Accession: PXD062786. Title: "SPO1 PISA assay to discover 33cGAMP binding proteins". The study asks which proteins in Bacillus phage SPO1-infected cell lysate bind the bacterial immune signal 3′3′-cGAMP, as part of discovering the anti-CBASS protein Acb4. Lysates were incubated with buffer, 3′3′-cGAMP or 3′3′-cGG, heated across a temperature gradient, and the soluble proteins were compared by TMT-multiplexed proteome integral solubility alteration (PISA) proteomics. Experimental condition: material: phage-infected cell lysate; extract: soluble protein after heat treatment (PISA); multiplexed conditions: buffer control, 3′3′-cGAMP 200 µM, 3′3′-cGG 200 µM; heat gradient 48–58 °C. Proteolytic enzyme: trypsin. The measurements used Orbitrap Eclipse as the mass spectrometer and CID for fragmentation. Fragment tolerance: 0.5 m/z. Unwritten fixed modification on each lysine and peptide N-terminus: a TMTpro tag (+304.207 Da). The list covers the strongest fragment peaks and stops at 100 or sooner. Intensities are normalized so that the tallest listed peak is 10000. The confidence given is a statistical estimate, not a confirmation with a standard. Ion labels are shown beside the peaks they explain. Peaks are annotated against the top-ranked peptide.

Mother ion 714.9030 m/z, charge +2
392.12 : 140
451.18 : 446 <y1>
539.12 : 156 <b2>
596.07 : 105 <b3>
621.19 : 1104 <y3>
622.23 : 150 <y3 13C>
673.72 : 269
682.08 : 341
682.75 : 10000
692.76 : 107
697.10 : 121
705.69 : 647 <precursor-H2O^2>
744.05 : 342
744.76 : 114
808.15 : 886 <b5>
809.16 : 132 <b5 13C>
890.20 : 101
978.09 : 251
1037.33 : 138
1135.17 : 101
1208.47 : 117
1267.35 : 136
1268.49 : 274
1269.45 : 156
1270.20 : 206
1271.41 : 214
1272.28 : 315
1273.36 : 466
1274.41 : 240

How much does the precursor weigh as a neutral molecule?
Multiplying (m/z − 1.00728) by 2 gives a neutral mass of 1427.791 Da.

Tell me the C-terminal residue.
It is lysine (K).

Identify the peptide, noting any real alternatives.
SM[Oxidation]GPDGLK, 99%